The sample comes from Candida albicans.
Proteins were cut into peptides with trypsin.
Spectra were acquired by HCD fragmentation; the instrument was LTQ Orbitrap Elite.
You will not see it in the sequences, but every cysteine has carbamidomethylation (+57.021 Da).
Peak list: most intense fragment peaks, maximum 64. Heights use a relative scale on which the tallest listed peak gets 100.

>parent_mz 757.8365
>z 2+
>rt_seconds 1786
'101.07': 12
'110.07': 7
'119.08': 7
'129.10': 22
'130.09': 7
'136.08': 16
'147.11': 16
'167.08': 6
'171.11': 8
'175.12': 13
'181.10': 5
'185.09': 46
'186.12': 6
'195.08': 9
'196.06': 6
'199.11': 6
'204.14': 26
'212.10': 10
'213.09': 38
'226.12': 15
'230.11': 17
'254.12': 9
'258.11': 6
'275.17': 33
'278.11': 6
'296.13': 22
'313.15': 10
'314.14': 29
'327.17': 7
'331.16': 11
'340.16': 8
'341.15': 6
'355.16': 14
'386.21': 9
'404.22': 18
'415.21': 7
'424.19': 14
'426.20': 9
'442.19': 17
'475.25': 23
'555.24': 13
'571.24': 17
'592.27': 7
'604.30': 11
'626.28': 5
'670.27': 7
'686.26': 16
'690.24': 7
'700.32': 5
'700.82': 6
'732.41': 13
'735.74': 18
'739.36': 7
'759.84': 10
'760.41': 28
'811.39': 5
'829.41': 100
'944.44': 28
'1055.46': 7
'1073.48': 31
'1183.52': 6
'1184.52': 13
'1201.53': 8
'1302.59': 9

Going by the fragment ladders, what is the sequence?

In neutral form, the 2+ precursor at m/z 757.8365 has a mass of 1513.658 Da.

We read the y series from the C-terminus, starting from water plus a proton (19.018):
y1 147.11: +128.09 = K
y2 204.14: +57.03 = G
y3 275.17: +71.03 = A
y4 404.22: +129.05 = E
y5 475.25: +71.03 = A
y6 604.30: +129.05 = E
y8 829.41: +225.11 = a gap that may be P + Q (this step gives no order)
y9 944.44: +115.03 = D
y10 1073.48: +129.04 = E
y11 1201.53: +128.05 = Q
y12 1302.59: +101.06 = T
Beyond the last y ion, up to the whole peptide (MH+): 212.08 = a gap that may be D + P (this step gives no order)

For the b series, read from the N-terminus and start from a proton (1.007):
b2 213.09: +212.08 = a gap that may be D + P (this step gives no order)
b3 314.14: +101.05 = T
b4 442.19: +128.05 = Q
b5 571.24: +129.05 = E
b6 686.26: +115.02 = D

The steps fix {212.08}TQED{225.11}EAEAGK, where a mass stands for residues that they leave open.

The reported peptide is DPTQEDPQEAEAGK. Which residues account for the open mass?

212.08: DP, 212.080 by calculation
225.11: PQ, 225.111 by calculation
Whole peptide: calculated 1513.653 Da, measured 1513.658.

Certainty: near certain, 99%
Labelled peaks: 147.11 [y1+], 204.14 [y2+], 275.17 [y3+], 404.22 [y4+], 475.25 [y5+], 604.30 [y6+], 829.41 [y8+], 415.21 [y8++], 944.44 [y9+], 1073.48 [y10+], 1201.53 [y11+], 1302.59 [y12+], 700.32 [y13++], 213.09 [b2+], 314.14 [b3+], 442.19 [b4+], 571.24 [b5+], 686.26 [b6+], 129.10 [y1-H2O+], 130.09 [y1-NH3+], 186.12 [y2-H2O+], 386.21 [y4-H2O+], 811.39 [y8-H2O+], 1055.46 [y10-H2O+], 1184.52 [y11-NH3+], 592.27 [y11-H2O++], 195.08 [b2-H2O+], 296.13 [b3-H2O+], 424.19 [b4-H2O+], 185.09 [a2+], 171.11 [internal PT-CO], 181.10 [internal PT-H2O], 199.11 [internal PT], 212.10 [internal TQ-H2O], 226.12 [internal PQ], 230.11 [internal TQ], 258.11 [internal QE], 327.17 [internal PTQ], 341.15 [internal DPQ], 355.16 [internal PQE], 426.20 [internal PQEA], 555.24 [internal PQEAE], 626.28 [internal PQEAEA], 101.07 [immonium Q], 700.82 [y13++ iso1]